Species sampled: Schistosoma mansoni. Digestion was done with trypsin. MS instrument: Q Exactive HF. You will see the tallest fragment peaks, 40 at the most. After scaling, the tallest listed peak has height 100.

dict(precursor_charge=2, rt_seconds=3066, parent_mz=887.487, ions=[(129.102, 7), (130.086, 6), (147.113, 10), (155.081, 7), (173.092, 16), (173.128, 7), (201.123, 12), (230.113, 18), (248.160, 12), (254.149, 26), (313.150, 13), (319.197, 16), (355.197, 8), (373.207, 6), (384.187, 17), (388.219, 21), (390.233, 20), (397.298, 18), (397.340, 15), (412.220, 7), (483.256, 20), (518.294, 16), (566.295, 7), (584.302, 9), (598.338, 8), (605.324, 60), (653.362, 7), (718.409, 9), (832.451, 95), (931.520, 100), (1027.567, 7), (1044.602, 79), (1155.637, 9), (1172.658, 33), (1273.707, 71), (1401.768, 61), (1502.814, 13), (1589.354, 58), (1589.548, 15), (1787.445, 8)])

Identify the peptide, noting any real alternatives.
ATVTGATQLVNISQAATK
Probability: 0.99

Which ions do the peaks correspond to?
y1 at 147.113; y2 at 248.160; y3 at 319.197; y4 at 390.233; y5 at 518.294; y6 at 605.324; y7 at 718.409; y8 at 832.451; y9 at 931.520; y10 at 1044.602; y11 at 1172.658; y12 at 1273.707; y14 at 1401.768; y15 at 1502.814; b2 at 173.092; b4 at 373.207; y1-H2O at 129.102; y1-NH3 at 130.086; y10-NH3 at 1027.567; y11-NH3 at 1155.637; b2-H2O at 155.081; b3-H2O at 254.149; b4-H2O at 355.197; b5-H2O at 412.220; b6-H2O at 483.256; b7-H2O at 584.302; int TV-CO at 173.128; int TV at 201.123; int TQ at 230.113

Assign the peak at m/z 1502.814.
You are looking at y15 at m/z 1502.814, which corresponds to the last 15 residues (TGATQLVNISQAATK), charge 1+.

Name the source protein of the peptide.
Putative talin (G4V654), residues 1076 to 1093 (other genes whose proteins hold it: 2).